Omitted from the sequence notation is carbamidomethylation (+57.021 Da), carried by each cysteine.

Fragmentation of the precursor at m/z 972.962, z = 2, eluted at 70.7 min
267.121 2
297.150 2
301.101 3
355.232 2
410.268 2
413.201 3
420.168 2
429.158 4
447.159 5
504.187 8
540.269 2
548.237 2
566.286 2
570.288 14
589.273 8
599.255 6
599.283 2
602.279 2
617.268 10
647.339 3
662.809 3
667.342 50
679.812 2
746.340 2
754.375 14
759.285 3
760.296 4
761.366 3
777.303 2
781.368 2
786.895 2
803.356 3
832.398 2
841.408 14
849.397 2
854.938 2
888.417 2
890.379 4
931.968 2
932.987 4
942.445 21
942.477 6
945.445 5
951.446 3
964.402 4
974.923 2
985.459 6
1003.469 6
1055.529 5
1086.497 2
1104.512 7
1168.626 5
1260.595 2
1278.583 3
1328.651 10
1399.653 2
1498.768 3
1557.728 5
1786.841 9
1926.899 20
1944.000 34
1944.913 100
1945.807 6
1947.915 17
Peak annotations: y4 at 570.288 | y5 +P at 667.342 | y6 +S at 754.375 | y7 +S at 841.408 | y8 +T at 942.445 | y9 +L at 1055.529 | y10 +L at 1168.626 | y11 +C at 1328.651 | y13 +GL at 1498.768 | y16 +CGA at 1786.841 | b5 at 447.159 | b6 +G at 504.187 | b7 +L at 617.268 | b8 +C at 777.303 | b9 +L at 890.379 | b10 +L at 1003.469 | b11 +T at 1104.512 | b13 +SS at 1278.583 | b3-H2O at 301.101 | b5-H2O at 429.158 | b7-H2O at 599.255 | b8-H2O at 759.285 | b10-H2O at 985.459 | b11-H2O at 1086.497 | a7 at 589.273 | prec at 1944.913
ID: GTCGAGLCLLTSSPPYYK (confidence 99%)
PTMs: only the fixed ones; Formula: C85H133N21O27S2; Bonds covered: 11 of 17; Order not fixed by the main ion series: G1-T2, C3-A5, P15-K18

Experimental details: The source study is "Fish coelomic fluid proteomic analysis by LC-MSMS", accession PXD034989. The enzyme used for digestion was trypsin. Note that the instrument was timsTOF Pro.